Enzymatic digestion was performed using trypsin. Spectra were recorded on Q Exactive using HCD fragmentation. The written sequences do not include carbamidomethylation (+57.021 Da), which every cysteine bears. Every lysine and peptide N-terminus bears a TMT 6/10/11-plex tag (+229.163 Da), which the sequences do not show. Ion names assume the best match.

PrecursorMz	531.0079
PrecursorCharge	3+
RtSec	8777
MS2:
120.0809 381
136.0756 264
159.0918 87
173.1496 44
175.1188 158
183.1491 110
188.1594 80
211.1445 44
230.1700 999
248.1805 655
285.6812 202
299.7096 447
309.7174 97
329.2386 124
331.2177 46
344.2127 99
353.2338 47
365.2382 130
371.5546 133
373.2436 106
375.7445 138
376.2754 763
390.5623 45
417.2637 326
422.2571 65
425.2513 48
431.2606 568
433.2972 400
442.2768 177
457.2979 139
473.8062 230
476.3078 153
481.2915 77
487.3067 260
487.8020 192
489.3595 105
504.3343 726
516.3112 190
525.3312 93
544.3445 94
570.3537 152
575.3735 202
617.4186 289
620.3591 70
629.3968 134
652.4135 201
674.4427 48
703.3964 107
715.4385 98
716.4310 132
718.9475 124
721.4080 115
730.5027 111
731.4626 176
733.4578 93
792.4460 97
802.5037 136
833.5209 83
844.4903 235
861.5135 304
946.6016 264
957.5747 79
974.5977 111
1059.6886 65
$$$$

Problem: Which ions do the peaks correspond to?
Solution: imm. F (120.0809); whole tag (230.1700); y1 (376.2754); b5-H2O++ (422.2571); b5++ (431.2606); y2-NH3 (487.3067); b6++ (487.8020); y2 (504.3343); b2-NH3 (516.3112); prec-NH3+++ (525.3312); b7++ (544.3445); y3 (617.4186); b3-NH3 (629.3968); b4-H2O (715.4385); b4-NH3 (716.4310); y4 (730.5027); b4 (733.4578); a5 (833.5209); b5-NH3 (844.4903); b5 (861.5135); a6 (946.6016); b6-NH3 (957.5747); b6 (974.5977)

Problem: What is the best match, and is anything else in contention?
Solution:
- RFLSQLIQK (prob. 99%)